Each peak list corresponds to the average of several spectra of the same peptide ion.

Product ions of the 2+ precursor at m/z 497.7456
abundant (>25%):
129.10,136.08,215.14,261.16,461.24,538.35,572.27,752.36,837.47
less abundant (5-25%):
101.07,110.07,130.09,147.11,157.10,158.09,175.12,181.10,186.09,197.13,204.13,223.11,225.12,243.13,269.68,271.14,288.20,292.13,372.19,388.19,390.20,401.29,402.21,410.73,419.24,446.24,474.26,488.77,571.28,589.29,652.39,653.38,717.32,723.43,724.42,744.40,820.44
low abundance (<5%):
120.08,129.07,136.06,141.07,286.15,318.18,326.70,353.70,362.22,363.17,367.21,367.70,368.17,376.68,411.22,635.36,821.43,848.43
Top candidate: ELYQAEGGK (confidence 99%)
Elemental formula: C43H67N11O16; Matched intensity: 55%; Bonds covered: 7 of 8
Assignments:
101.07: immonium Q
129.10: y1-H2O+
130.09: y1-NH3+
136.08: immonium Y
147.11: y1+
204.13: y2+
215.14: a2+
225.12: b2-H2O+
243.13: b2+
261.16: y3+
286.15: y6-H2O++
292.13: internal-YQ
363.17: internal-YQA
368.17: y7-NH3++
372.19: y4-H2O+
376.68: y7++
388.19: b3-H2O+
390.20: y4+
461.24: y5+
571.28: y6-H2O+
572.27: y6-NH3+
589.29: y6+
752.36: y7+

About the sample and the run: The material is from Escherichia coli. Fragmented using HCD.